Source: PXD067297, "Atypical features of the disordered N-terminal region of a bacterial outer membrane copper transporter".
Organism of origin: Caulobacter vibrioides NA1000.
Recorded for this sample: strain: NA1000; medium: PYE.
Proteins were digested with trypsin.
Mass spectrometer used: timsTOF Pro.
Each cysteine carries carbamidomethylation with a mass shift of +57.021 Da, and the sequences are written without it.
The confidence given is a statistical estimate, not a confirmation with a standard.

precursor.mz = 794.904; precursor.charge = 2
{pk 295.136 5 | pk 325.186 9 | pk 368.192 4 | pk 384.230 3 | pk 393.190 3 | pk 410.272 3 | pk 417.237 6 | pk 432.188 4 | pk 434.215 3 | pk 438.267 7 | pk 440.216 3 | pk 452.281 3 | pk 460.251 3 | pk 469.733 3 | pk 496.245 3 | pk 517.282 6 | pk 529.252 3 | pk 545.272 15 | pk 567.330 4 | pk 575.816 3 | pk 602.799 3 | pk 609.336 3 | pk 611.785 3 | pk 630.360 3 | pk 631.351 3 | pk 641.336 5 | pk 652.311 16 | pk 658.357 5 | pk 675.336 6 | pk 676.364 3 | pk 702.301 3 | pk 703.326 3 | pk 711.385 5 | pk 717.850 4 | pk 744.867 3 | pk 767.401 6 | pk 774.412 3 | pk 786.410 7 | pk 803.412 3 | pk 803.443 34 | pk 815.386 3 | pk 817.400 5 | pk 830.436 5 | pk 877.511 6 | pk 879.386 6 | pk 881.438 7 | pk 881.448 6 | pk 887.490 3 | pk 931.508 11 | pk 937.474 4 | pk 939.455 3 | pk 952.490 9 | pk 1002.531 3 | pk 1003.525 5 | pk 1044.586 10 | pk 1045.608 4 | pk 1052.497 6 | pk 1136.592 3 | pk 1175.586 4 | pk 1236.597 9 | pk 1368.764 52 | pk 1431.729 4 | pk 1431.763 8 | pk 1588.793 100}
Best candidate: (pyro)-QVSAAFDIVGDAEKR
Match probability: 90%
Chemical formula: C69H109N19O24
Monoisotopic mass: 1587.7893 Da
Matched intensity: 26%
Bonds covered: 5 of 14
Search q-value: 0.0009
Protein: DnaJ-class molecular chaperone (CCNA_02860, A0A0H3CBN0)
Protein positions: 48-62
Neutral mass: 1587.793 Da
Peak annotations: 675.336 is y6; 774.412 is y7; 887.490 is y8; 1002.531 is y9; 440.216 is b5; 702.301 is b7; 815.386 is b8; 1588.793 is prec
Apparently also in the isolation window: GYPNIIQPTLVMSR (2+), giving 393.190 is y3; 432.188 is b4; 545.272 is b5; 658.357 is b6; 786.410 is b7; 803.443 is y7; 1044.586 is y9; 1368.764 is y12